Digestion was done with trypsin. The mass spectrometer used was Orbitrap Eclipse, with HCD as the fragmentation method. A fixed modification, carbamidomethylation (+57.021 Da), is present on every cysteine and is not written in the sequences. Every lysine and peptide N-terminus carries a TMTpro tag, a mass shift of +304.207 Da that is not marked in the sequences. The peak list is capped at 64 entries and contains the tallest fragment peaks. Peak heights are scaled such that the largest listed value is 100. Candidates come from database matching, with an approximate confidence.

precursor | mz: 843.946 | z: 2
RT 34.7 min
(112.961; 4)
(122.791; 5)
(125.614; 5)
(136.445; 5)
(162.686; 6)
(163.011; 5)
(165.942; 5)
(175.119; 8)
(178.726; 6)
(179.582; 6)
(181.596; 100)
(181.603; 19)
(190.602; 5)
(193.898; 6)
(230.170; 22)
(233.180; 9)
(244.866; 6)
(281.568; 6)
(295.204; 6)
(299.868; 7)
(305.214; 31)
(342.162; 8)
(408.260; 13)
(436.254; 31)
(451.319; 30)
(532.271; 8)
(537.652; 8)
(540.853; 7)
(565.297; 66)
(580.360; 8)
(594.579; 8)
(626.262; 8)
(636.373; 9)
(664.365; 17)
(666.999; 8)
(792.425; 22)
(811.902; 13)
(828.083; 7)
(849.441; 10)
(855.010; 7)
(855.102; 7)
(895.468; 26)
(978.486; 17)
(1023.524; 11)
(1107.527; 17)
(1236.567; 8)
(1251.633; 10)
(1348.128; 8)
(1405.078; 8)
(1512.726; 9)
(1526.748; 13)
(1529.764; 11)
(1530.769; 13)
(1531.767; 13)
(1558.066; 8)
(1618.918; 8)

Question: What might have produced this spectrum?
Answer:
  MEVQGEEEK [confident, 99%]

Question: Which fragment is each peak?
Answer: whole tag (305.214), a(1) (408.260), b(1) (436.254), y(1) (451.319), b(2) (565.297), y(2) (580.360), a(3) (636.373), b(3) (664.365), b(4) (792.425), b(5) (849.441), y(5) (895.468), b(6) (978.486), y(6) (1023.524), b(7) (1107.527), b(8) (1236.567), y(8) (1251.633)

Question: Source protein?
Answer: Peroxisomal membrane protein PEX14 (Pex14, Q9R0A0), residues 311 to 319.

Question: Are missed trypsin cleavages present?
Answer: No, none.

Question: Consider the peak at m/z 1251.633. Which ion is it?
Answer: Identity of m/z 1251.633: y(8) - the last 8 residues (EVQGEEEK), charge 1+.

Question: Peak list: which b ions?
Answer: b1, b2, b3, b4, b5, b6, b7 and b8.